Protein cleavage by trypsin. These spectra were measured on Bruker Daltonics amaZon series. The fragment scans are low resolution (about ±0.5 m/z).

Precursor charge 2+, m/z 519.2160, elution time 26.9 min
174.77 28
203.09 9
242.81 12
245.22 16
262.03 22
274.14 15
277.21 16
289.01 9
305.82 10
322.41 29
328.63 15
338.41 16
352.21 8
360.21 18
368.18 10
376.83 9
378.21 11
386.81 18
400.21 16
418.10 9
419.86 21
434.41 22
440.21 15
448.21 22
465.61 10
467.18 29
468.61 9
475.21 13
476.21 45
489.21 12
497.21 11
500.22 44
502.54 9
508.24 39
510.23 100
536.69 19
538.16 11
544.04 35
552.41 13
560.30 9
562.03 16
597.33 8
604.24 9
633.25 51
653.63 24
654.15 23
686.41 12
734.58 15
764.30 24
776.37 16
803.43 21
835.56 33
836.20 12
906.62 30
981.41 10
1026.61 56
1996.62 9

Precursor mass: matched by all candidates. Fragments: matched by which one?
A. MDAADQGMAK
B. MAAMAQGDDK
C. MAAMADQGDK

B.

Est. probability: 99%
Explained peaks: 203.09 -> b2, 245.22 -> y2-NH3, 262.03 -> y2, 274.14 -> b3, 360.21 -> y3-NH3, 418.10 -> y8^2, 434.41 -> y4, 448.21 -> a5, 476.21 -> b5, 510.23 -> prec-H2O^2, 562.03 -> y5, 604.24 -> b6, 633.25 -> y6, 764.30 -> y7, 776.37 -> b8, 835.56 -> y8, 906.62 -> y9